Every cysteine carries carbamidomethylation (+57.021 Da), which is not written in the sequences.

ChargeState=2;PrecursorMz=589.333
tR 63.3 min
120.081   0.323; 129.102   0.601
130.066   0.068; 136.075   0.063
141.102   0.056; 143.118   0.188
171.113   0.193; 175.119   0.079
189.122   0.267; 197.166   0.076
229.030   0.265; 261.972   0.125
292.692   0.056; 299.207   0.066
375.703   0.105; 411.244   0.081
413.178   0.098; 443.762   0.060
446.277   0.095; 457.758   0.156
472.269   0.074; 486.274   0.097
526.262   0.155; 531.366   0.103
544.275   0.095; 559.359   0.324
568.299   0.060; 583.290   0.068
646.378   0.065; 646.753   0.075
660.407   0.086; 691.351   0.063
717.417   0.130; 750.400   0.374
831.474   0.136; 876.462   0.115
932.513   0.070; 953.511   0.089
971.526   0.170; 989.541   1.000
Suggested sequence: KVAFITGGGTGLG
Chance of being right: 99%
Other contenders: none found
Molecular formula: C53H88N14O16
Bonds covered: 8 of 12
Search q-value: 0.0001
From protein: 2,4-dienoyl-CoA reductase [(3E)-enoyl-CoA-producing], mitochondrial (DECR1, Q16698)
Measured neutral mass: 1176.651 Da
Residues whose order the peaks leave open: K1-A3, L12-G13
Peak annotations: {"y2": 189.122, "b3": 299.207, "b4": 446.277, "b5": 559.359, "b6": 660.407, "b7": 717.417, "b9": 831.474, "b10": 932.513, "b11": 989.541, "y2-H2O": 171.113, "b10-H2O 2+": 457.758, "b11-H2O": 971.526, "b11-H2O 2+": 486.274, "a5": 531.366, "immonium F": 120.081}

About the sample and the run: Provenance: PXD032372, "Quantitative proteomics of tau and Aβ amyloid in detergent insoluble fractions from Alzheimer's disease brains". Sample organism: Homo sapiens. Experimental condition: material: frontal cortex; clinical group: Alzheimer's disease. Digestion protease: Lys-N. The measurements used Orbitrap Eclipse as the mass spectrometer and HCD for fragmentation.